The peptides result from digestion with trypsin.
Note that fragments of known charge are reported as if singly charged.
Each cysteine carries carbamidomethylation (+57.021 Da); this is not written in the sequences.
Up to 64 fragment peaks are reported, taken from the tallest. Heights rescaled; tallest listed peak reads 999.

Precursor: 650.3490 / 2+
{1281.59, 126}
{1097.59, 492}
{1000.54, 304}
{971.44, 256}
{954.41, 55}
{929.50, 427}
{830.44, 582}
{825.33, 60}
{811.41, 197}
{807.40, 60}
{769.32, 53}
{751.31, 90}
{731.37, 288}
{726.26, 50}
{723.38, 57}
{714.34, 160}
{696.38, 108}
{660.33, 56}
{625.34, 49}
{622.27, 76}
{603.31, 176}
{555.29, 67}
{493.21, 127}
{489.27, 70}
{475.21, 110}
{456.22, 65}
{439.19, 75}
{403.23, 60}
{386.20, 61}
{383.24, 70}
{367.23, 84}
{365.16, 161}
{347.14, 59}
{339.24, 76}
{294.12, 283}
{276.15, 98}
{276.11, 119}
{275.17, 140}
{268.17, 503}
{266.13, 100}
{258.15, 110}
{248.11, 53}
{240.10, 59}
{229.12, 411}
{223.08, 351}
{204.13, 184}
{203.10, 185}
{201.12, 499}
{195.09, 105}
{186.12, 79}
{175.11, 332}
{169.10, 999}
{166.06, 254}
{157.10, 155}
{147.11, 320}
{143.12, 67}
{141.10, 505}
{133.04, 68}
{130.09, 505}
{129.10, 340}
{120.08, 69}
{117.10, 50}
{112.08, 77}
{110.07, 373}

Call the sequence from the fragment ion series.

Neutral mass 1298.683 Da (precursor m/z 650.3490, 2+).

y ions, from the C-terminus, starting at water plus a proton (19.018):
y1 147.11: +128.09 = K
y2 276.15: +129.04 = E
y4 489.27: +213.12 = a mass that would fit G + R, or N + V
y5 603.31: +114.04 = N
y6 731.37: +128.06 = Q
y7 830.44: +99.07 = V
y8 929.50: +99.06 = V
y9 1000.54: +71.04 = A
y10 1097.59: +97.05 = P
From the end of the y ladder to the whole peptide (MH+): 202.10 = possibly T + T

So far the sequence reads [202.10 Da]PAVVQN[213.12 Da]EK, with masses in place of the unread parts.

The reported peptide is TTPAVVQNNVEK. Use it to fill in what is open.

202.10 = TT (calculated 202.095)
213.12 = NV (calculated 213.111)
Calculated mass 1298.683 Da; observed 1298.683 Da.

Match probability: 0.99
Peak labels:
  129.10 y1-H2O
  130.09 y1-NH3
  147.11 y1
  175.11 a2
  203.10 b2
  258.15 y2-H2O
  268.17 int. PAV
  276.15 y2
  367.23 int. PAVV
  456.22 int. VQNN
  489.27 y4
  603.31 y5
  714.34 y6-NH3
  731.37 y6
  830.44 y7
  929.50 y8
  1000.54 y9
  1097.59 y10